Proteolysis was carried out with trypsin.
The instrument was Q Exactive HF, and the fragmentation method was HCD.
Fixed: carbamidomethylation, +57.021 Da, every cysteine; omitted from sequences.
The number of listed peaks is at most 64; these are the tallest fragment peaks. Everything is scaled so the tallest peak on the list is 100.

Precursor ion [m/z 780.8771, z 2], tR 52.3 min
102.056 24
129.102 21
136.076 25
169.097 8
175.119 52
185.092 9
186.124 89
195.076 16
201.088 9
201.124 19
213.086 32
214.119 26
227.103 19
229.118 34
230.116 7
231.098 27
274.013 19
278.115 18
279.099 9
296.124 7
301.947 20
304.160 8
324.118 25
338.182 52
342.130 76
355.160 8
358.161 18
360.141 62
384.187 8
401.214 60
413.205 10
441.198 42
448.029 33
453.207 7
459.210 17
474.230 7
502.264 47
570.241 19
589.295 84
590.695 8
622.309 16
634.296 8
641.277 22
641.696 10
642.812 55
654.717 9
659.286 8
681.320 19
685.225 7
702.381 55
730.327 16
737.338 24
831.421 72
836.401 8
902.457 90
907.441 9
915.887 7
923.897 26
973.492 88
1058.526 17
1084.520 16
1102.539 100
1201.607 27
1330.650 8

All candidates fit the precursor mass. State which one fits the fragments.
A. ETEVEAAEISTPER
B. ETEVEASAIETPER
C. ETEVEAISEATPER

The answer is A.

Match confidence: high
Interpreted peaks: y1 at 175.119; y2 at 304.160; y3 at 401.214; y4 at 502.264; y5 at 589.295; y6 at 702.381; y7 at 831.421; y8 at 902.457; y9 at 973.492; y10 at 1102.539; y11 at 1201.607; y12 at 1330.650; b2 at 231.098; b3 at 360.141; b4 at 459.210; b6 at 659.286; b7 at 730.327; y3-NH3 at 384.187; y10-H2O at 1084.520; b2-H2O at 213.086; b3-H2O at 342.130; b4-H2O at 441.198; b5-H2O at 570.241; b6-H2O at 641.277; a1 at 102.056; int. EA at 201.088; int. IS at 201.124; int. PE at 227.103; int. EV at 229.118; int. EVE at 358.161